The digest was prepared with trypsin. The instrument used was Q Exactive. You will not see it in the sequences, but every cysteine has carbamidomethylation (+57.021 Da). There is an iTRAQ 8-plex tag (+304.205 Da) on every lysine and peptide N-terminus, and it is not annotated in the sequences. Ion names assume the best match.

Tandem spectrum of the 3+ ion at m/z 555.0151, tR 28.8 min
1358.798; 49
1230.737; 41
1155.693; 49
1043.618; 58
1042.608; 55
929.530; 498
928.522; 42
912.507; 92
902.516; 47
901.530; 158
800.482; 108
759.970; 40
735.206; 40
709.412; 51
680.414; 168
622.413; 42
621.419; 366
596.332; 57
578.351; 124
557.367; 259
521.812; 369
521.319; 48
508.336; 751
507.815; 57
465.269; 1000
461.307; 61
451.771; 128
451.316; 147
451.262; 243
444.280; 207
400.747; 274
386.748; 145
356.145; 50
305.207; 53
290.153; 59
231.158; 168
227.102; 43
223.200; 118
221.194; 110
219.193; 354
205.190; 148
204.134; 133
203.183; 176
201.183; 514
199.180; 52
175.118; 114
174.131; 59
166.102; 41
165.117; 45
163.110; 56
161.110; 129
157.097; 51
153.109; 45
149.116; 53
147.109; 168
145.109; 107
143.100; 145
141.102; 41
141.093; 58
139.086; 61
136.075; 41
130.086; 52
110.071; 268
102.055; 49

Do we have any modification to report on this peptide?
Modifications to report: none.

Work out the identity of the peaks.
m/z 451.316: y1
m/z 508.336: y2
m/z 621.419: y3
m/z 461.307: b1
m/z 231.158: b1++
m/z 800.482: b4
m/z 400.747: b4++
m/z 929.530: b5
m/z 465.269: b5++
m/z 1042.608: b6
m/z 521.812: b6++
m/z 1155.693: b7
m/z 578.351: b7++
m/z 557.367: b2-NH3
m/z 912.507: b5-NH3
m/z 901.530: a5
m/z 227.102: internal-PE
m/z 356.145: internal-PEE
m/z 102.055: immonium E
m/z 1043.618: b6 isotope

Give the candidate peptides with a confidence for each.
RIPEEILGK
Probability: 99%
Alternatives: none in contention

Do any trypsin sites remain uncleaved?
1 missed, following R1.